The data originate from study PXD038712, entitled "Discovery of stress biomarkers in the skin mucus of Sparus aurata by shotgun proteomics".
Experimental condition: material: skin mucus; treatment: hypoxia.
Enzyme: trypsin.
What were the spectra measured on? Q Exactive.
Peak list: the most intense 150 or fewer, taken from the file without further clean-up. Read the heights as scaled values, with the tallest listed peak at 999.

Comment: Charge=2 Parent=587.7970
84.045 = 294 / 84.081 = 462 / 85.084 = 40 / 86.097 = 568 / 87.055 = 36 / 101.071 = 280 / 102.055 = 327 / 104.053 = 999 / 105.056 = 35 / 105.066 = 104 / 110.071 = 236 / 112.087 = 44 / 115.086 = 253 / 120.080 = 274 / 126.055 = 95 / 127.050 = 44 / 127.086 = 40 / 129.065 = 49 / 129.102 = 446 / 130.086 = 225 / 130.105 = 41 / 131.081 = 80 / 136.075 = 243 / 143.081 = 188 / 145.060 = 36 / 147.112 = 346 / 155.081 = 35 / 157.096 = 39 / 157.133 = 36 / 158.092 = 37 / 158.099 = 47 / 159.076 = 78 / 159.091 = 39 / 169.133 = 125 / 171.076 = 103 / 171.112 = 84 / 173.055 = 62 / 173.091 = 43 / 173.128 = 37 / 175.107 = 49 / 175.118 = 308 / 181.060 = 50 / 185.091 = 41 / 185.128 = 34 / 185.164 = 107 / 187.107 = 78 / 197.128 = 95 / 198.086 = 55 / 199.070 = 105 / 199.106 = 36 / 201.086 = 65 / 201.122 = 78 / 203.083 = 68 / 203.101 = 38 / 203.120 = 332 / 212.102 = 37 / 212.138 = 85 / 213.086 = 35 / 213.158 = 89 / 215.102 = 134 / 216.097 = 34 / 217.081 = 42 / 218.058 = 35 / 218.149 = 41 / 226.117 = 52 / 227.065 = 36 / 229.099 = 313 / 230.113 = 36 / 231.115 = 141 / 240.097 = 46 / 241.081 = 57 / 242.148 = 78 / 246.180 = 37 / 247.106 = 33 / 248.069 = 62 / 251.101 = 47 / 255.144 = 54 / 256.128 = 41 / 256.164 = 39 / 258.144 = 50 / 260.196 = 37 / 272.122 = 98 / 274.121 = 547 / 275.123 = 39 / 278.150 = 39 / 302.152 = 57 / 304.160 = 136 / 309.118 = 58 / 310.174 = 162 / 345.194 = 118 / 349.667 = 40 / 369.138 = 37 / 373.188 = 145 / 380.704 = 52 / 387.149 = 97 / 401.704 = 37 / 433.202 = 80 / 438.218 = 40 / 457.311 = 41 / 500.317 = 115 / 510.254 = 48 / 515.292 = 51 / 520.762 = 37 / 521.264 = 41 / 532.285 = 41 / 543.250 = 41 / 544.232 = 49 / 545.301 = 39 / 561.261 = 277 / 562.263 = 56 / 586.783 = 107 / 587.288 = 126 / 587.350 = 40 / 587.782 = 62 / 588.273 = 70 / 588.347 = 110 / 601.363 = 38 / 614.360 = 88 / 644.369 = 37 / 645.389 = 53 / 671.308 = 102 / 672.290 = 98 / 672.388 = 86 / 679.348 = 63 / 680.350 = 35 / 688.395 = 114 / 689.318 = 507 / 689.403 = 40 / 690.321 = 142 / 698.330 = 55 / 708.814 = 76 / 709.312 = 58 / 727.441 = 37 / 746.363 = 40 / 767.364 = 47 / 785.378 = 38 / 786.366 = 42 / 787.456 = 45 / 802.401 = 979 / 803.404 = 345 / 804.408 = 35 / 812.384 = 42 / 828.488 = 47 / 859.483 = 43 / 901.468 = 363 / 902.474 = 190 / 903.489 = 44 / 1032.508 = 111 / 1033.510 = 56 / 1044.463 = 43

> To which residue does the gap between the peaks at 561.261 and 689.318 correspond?
The gap amounts to 128.057; the matching residue is glutamine (Q) at residue mass 128.059.

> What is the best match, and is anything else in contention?
AAMVLQQEER (99%)

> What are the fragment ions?
84.045 E-H2O immonium | 86.097 L/I immonium | 101.071 Q immonium | 102.055 E immonium | 104.053 M immonium | 105.056 M immonium iso1 | 112.087 R-NH3 immonium | 115.086 a2 | 143.081 b2 | 158.092 y1-NH3 | 175.118 y1 | 185.164 internal VL-CO | 203.083 internal AM | 203.120 internal MV-CO | 213.158 internal VL | 231.115 internal MV | 242.148 internal LQ | 274.121 b3 | 275.123 b3 iso1 | 302.152 internal AMV | 304.160 y2 | 345.194 a4 | 369.138 internal QEE-H2O | 373.188 b4 | 387.149 internal QEE | 401.704 y6²⁺ | 433.202 y3 | 543.250 y4-H2O | 544.232 y4-NH3 | 561.261 y4 | 562.263 y4 iso1 | 671.308 y5-H2O | 672.290 y5-NH3 | 689.318 y5 | 690.321 y5 iso1 | 785.378 y6-NH3 | 802.401 y6 | 803.404 y6 iso1 | 804.408 y6 iso2 | 901.468 y7 | 902.474 y7 iso1 | 1032.508 y8 | 1033.510 y8 iso1

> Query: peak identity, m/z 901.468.
At m/z 901.468 the ion is y7, which denotes the last 7 residues (VLQQEER), charge 1+.

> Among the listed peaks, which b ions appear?
b2, b3 and b4.

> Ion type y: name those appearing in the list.
y1, y2, y3, y4, y5, y6, y7 and y8.

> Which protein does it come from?
Splicing factor 3b, subunit 2 (SF3B2, A0A671VAC5), residues 140 to 149.